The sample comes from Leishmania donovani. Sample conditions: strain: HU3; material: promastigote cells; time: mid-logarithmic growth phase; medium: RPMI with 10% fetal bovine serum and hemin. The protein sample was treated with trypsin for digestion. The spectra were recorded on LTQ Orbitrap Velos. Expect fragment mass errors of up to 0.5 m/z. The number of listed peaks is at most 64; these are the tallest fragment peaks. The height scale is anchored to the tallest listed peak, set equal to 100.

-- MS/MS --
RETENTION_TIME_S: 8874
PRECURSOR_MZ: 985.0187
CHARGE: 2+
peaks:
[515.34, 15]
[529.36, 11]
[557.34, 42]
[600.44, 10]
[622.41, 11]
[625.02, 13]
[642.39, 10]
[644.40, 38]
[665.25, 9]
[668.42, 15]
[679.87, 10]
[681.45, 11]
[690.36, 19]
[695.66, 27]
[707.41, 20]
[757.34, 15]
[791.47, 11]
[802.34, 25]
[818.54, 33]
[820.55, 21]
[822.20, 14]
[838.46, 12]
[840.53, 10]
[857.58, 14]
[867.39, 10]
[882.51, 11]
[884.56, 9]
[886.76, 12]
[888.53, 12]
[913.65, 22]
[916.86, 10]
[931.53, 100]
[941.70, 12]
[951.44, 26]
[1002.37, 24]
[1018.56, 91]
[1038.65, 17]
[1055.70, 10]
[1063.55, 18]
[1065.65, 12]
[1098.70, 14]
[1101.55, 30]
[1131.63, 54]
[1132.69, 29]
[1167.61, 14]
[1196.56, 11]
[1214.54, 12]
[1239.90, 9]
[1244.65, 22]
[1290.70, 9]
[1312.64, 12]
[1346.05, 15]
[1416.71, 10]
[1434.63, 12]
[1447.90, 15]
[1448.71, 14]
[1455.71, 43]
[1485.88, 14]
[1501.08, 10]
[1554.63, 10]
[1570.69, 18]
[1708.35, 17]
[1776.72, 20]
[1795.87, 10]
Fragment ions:
557.34 → y5+
644.40 → y6+
818.54 → y8+
931.53 → y9+
1018.56 → y10+
1131.63 → y11+
1244.65 → y12+
838.46 → b7+
951.44 → b8+
1132.69 → y11+ M+1
Assignment: YQC[+57.0215]ATTLLSLSSSPTAIR
Confidence: 0.90
Modifications: carbamidomethylation on C3
Molecular formula: C84H141N23O29S
Calculated mass: 1967.9986 Da
Precursor error: +12.3 ppm
Explained intensity: 36%
Bonds covered: 7 of 17
Precursor neutral mass: 1968.023 Da